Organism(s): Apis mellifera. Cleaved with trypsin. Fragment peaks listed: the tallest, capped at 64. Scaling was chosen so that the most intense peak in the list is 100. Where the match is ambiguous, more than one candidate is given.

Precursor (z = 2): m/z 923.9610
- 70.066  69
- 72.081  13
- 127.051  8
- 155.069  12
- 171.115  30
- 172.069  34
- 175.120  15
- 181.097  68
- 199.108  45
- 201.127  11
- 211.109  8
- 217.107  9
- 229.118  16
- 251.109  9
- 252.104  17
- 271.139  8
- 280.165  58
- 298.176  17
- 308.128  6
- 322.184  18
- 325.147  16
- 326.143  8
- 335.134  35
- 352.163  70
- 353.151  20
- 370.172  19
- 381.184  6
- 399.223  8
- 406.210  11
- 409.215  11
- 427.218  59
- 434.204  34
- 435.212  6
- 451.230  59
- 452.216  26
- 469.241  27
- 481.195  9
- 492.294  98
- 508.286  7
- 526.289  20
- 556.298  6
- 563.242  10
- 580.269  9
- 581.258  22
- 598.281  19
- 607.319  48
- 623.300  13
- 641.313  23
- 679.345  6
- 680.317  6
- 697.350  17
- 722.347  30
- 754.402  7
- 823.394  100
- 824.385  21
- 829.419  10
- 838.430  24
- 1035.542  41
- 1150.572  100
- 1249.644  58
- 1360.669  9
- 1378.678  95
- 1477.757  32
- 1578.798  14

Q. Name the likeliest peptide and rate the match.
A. GNPTVEVDLVTDDGLFR (confident, 99%)

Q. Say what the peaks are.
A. {"823.394": "y7", "1150.572": "y10", "492.294": "y4", "1378.678": "y12", "352.163": "b4-18", "70.066": "imm(P)", "181.097": "internal PT-18", "427.218": "internal PTVE", "451.230": "b5-18", "280.165": "internal PTV-18", "1249.644": "y11", "607.319": "y5", "199.108": "internal PT", "1035.542": "y9", "172.069": "b2", "1477.757": "y13", "722.347": "y6", "171.115": "internal GL", "469.241": "b5", "452.216": "b5-17", "838.430": "y15^2", "641.313": "internal PTVEVD", "581.258": "b6-17", "824.385": "y7+i", "526.289": "internal PTVEV", "370.172": "b4", "598.281": "b6", "322.184": "y2", "697.350": "b7", "298.176": "internal PTV", "229.118": "internal VE", "175.120": "y1", "1578.798": "y14", "72.081": "imm(V)", "201.127": "internal TV", "829.419": "y15-18^2", "580.269": "b6-18", "1360.669": "y12-18", "211.109": "internal VE-18", "679.345": "b7-18", "680.317": "b7-17"}

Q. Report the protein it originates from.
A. Enolase (LOC552678, A0A7M7SRI2), residues 17 to 33.

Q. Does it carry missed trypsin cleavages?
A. No site was missed.

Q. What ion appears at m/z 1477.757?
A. The peak at m/z 1477.757 is y13: the last 13 residues (VEVDLVTDDGLFR), charge 1+.